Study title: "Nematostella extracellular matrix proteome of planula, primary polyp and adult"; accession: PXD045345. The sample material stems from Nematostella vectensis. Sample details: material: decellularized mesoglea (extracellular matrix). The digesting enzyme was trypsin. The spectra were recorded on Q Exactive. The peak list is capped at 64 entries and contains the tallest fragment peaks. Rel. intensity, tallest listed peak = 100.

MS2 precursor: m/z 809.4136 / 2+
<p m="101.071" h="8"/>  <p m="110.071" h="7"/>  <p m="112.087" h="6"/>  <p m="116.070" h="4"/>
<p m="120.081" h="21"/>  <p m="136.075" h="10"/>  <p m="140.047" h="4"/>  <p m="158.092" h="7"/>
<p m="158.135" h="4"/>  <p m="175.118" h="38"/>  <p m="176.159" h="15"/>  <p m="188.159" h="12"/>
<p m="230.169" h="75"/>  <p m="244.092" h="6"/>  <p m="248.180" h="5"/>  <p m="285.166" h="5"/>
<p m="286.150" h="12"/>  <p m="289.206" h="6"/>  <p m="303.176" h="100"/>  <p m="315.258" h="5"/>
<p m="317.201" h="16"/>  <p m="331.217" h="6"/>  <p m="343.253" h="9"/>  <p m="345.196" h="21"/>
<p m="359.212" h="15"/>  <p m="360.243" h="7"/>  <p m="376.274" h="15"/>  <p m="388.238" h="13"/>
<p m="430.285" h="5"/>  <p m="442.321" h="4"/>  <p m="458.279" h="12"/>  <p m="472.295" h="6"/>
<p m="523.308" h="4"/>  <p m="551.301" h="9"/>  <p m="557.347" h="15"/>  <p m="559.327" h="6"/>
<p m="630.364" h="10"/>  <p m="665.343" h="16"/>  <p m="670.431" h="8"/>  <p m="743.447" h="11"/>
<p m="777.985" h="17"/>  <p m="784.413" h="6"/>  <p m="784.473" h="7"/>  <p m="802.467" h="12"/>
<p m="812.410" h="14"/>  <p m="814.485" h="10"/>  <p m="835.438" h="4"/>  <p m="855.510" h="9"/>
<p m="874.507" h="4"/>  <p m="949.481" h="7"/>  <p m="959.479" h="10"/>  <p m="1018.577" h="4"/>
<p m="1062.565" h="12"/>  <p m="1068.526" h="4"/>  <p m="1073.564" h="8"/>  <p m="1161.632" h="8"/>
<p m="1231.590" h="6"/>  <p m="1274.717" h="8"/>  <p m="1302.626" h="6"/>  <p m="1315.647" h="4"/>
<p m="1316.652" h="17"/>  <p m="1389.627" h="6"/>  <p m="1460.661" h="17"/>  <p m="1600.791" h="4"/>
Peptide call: (tmt)-SAYNFFLQDQR
Probability correct: 99%
Modifications: a TMT 6/10/11-plex tag on the N-terminus | Molecular formula: C71[13C]4H109N18[15N]O21 | Theoretical neutral mass: 1616.8150 Da | Error: -1.5 ppm | Share of listed intensity explained: 51% | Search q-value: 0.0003 | Measured neutral mass: 1616.813 Da | Order not fixed by the main ion series: L7-D9
Fragment annotation: 303.18 y2+, 230.17 whole tag, 175.12 y1+, 120.08 immonium F, 665.34 b4+, 317.20 b1+, 812.41 b5+, 388.24 b2+, 286.15 y2-NH3+, 959.48 b6+, 136.08 immonium Y, 551.30 b3+, 101.07 immonium Q, 158.09 y1-NH3+, 360.24 a2+, 289.21 a1+, 112.09 immonium R-NH3, 784.41 a5+, 285.17 y2-H2O+, 1315.65 b9+, 523.31 a3+